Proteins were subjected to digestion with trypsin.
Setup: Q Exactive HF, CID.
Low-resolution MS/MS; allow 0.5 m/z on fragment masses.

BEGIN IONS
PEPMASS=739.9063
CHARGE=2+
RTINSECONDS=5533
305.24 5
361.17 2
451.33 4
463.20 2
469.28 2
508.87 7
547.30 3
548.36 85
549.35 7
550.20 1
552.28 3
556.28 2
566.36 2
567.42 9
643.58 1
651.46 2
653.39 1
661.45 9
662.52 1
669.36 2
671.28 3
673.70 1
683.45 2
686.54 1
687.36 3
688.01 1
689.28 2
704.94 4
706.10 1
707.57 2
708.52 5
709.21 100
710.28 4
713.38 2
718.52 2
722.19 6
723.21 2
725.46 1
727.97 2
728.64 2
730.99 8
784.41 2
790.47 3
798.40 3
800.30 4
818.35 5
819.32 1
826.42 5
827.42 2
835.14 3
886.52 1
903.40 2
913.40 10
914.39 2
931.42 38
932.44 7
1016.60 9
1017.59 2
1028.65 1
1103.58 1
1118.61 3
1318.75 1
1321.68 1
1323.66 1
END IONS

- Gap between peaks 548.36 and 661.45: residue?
  gap=113.09; residue=leucine or isoleucine (L/I); residue mass=113.08

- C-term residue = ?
  Lysine, written K.

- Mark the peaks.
  y1: 451.33
y2: 548.36
y3: 661.45
y4: 790.47
y6: 1016.60
y6 2+: 508.87
y7 2+: 552.28
y9 2+: 683.45
b4: 463.20
b6: 689.28
b7: 818.35
b8: 931.42
b6-H2O: 671.28
b7-H2O: 800.30
b8-H2O: 913.40
parent-H2O 2+: 730.99
y2 isotope: 549.35
y3 isotope: 662.52
b7 isotope: 819.32
b8-H2O isotope: 914.39
b8 isotope: 932.44
y6 isotope: 1017.59

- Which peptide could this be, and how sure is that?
  1. IFDSPEELPK[+304.2071], high, 99%

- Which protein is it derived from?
  Nuclear pore complex protein Nup214 (NUP214, P35658), residues 27 to 36.